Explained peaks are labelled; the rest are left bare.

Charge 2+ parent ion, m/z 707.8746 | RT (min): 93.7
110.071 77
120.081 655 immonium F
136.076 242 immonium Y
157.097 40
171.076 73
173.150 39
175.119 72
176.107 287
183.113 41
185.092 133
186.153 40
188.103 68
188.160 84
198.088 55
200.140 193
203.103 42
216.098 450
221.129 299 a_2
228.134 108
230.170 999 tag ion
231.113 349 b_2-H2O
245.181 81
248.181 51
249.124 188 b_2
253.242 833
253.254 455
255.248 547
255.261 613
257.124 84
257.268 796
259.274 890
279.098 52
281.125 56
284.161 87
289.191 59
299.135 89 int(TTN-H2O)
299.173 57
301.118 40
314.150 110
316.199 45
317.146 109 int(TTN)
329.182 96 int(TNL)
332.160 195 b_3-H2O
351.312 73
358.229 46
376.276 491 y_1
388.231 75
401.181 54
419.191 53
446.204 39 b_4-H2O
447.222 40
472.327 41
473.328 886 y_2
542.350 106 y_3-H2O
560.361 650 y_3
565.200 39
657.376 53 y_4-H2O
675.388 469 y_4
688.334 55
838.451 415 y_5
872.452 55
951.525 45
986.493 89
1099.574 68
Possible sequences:
* FTTNLYDSPK[TMT6plex] [0.99]
Modified residues: a TMT 6/10/11-plex tag on K10
Formula: C62[13C]4H100N13[15N]O20
Calculated monoisotopic mass: 1413.7343 Da
Precursor mass error: +0.3 ppm
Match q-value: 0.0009

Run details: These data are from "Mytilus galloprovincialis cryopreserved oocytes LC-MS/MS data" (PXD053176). Species: Mytilus galloprovincialis. Sample details: material: oocytes; multiplexed conditions: seawater control, DMSO 1.5 M, ethylene glycol 1.5 M, each cryoprotectant with flash freezing or monitored slow freezing; fraction: 4. The proteins underwent trypsin digestion. For these measurements the instrument was LTQ Orbitrap Elite.